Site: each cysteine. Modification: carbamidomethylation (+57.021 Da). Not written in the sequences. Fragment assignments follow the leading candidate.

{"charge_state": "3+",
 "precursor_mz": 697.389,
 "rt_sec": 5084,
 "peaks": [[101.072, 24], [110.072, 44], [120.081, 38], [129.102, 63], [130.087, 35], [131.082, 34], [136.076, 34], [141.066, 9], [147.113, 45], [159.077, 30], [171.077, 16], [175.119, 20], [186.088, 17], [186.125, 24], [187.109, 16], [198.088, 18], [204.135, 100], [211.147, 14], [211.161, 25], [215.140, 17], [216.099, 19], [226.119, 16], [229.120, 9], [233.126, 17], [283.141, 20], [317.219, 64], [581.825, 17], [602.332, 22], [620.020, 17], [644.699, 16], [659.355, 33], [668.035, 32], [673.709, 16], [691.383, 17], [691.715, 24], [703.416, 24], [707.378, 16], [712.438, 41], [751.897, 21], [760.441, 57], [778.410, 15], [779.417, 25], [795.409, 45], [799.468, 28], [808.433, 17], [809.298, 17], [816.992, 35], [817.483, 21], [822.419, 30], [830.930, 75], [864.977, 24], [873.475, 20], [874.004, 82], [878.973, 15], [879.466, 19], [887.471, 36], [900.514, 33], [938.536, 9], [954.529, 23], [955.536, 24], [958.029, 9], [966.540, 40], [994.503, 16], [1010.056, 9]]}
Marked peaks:
y2	204.135
y16++	874.004
b16++	830.930
y3	317.219
y1-H2O	129.102
y14++	760.441
b15++	795.409
y1	147.113
immonium H	110.072
y7	712.438
y18++	966.540
b17++	887.471
y15++	816.992
y1-NH3	130.087
a2	131.082
y9	900.514
b16-NH3++	822.419
b2	159.077
y8	799.468
immonium Q	101.072
y13++	703.416
precursor-NH3+++	691.715
y2-H2O	186.125
internal PNA	283.141
b3	216.099
b3-H2O	198.088
internal GQ	186.088
precursor-H2O+++	691.383
y19+++	673.709
y2-NH3	187.109
y18+++	644.699
b2-H2O	141.066
y19++	1010.056
y18-NH3++	958.029
Top candidate: ASGQNLNLRVHTSPNAIIGK
ID confidence: firm
PTMs: none; Calculated mass: 2089.1392 Da; Protein's organism: Homo sapiens; Observed mass: 2089.145 Da; Residues the ladder does not order: L8-H11, P14-N15

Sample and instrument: The sample analysed here came from Homo sapiens. Conditions of this sample: material: stimulated saliva; extract: LysC and trypsin digest; method: nano-LC C18 reversed phase, Q Exactive HF, top12 DDA HCD. Proteins were subjected to digestion with trypsin. Fragmentation method: HCD.